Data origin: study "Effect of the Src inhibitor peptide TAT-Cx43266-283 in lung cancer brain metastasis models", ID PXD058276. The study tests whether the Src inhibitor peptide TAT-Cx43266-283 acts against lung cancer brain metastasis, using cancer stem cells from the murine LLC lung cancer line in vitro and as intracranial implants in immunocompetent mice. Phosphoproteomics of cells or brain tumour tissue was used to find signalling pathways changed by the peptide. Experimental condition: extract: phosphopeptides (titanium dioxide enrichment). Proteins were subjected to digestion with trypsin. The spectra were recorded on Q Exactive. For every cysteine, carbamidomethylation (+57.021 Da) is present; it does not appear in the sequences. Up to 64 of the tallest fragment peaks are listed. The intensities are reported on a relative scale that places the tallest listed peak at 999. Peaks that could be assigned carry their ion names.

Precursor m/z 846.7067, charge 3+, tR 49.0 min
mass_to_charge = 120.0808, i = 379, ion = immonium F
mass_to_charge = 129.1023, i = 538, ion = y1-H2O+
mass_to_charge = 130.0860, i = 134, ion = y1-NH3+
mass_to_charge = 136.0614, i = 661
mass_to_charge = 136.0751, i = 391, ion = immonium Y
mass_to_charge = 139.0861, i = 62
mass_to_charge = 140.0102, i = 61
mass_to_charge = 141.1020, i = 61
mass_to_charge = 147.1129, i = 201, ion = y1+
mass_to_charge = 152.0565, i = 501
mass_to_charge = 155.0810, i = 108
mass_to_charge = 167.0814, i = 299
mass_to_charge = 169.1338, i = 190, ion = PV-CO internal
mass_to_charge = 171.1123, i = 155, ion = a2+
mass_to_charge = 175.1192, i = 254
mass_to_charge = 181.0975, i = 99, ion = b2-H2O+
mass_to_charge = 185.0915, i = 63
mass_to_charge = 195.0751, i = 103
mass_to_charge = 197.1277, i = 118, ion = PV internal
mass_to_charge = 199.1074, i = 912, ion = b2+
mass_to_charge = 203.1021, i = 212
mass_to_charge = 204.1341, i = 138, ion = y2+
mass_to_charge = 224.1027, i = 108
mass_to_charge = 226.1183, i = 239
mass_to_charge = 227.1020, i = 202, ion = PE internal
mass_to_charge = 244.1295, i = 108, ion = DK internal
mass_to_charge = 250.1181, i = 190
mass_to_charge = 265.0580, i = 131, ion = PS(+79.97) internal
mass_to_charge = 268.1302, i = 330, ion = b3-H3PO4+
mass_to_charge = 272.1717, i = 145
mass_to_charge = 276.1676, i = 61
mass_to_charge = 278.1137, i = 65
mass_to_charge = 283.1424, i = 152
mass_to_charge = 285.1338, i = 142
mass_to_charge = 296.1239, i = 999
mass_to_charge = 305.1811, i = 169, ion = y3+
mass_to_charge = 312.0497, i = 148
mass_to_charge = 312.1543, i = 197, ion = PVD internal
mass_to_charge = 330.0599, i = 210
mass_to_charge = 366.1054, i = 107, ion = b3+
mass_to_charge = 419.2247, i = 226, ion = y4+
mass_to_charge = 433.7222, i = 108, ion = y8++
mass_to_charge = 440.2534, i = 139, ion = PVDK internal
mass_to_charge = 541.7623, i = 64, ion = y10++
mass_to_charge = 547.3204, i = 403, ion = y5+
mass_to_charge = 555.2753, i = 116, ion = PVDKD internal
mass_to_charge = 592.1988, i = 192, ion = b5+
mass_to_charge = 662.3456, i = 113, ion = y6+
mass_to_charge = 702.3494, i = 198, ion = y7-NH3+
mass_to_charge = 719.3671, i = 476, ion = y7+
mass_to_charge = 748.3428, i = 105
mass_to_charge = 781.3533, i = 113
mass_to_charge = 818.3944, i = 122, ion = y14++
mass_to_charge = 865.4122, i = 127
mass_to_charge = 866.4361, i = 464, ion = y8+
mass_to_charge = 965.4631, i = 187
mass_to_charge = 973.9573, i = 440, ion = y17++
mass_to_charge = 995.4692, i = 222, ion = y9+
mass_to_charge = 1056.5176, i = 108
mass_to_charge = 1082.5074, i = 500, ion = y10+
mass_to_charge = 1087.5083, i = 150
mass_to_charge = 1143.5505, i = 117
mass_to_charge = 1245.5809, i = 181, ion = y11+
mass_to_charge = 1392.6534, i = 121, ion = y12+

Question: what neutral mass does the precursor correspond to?
2537.098 Da, i.e. (m/z − 1.00728) × 3.

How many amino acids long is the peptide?
22 residues long.

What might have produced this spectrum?
TPS(+79.97)PEPVDKDFYSEFGDKNTGK
Match confidence: high